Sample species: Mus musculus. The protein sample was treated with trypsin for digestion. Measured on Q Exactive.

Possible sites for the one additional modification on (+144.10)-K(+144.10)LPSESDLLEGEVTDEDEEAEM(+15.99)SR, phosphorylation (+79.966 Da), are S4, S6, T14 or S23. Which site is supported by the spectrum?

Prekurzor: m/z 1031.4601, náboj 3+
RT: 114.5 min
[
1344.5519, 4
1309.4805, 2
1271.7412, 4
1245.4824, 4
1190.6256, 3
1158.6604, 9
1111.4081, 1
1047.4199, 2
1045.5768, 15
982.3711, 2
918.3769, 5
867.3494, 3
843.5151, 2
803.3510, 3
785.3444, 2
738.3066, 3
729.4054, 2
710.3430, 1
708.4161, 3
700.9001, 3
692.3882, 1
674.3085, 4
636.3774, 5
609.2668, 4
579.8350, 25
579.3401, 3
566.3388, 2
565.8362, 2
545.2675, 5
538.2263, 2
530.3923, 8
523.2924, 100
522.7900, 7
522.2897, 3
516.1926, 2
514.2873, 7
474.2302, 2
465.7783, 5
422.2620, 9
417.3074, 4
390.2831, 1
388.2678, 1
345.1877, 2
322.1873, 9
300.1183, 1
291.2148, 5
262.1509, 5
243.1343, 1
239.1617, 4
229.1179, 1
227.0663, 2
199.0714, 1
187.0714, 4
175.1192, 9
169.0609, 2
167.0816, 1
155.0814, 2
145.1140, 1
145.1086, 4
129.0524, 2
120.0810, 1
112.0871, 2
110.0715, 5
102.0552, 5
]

The peptide is (+144.10)-K(+144.10)LPSESDLLEGEVT(+79.97)DEDEEAEM(+15.99)SR; the site is T14. Fits T14, not S6: b(7)^2 at 523.2924, b(8)^2 at 579.8350 and b(7) at 1045.5768. T14 fits y(2) at 262.1509, y(5) at 609.2668 and y(6) at 738.3066; the alternative, S23, fails to. Modification at T14 explains b(7)^2 at 523.2924, b(8)^2 at 579.8350 and b(7) at 1045.5768; modification at S4 does not.

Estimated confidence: confident
Ion assignments: 102.0552 (imm E); 112.0871 (imm R-NH3); 145.1086 (whole tag); 169.0609 (int(EG-H2O)); 175.1192 (y(1)); 187.0714 (int(EG)); 229.1179 (int(DL)); 243.1343 (int(LE)); 262.1509 (y(2)); 345.1877 (y(3)-CH4SO); 417.3074 (b(1)); 422.2620 (b(5)^2); 465.7783 (b(6)^2); 474.2302 (y(4)-CH4SO); 514.2873 (b(7)-H2O^2); 516.1926 (int(PSESD)); 523.2924 (b(7)^2); 530.3923 (b(2)); 538.2263 (y(4)); 545.2675 (y(5)-CH4SO); 579.8350 (b(8)^2); 609.2668 (y(5)); 636.3774 (b(9)^2); 674.3085 (y(6)-CH4SO); 692.3882 (b(10)-NH3^2); 700.9001 (b(10)^2); 729.4054 (b(11)^2); 738.3066 (y(6)); 803.3510 (y(7)-CH4SO); 843.5151 (b(5)); 867.3494 (y(7)); 918.3769 (y(8)-CH4SO); 982.3711 (y(8)); 1045.5768 (b(7)); 1047.4199 (y(9)-CH4SO); 1111.4081 (y(9)); 1158.6604 (b(8)); 1271.7412 (b(9)); 1309.4805 (y(11)-H3PO4)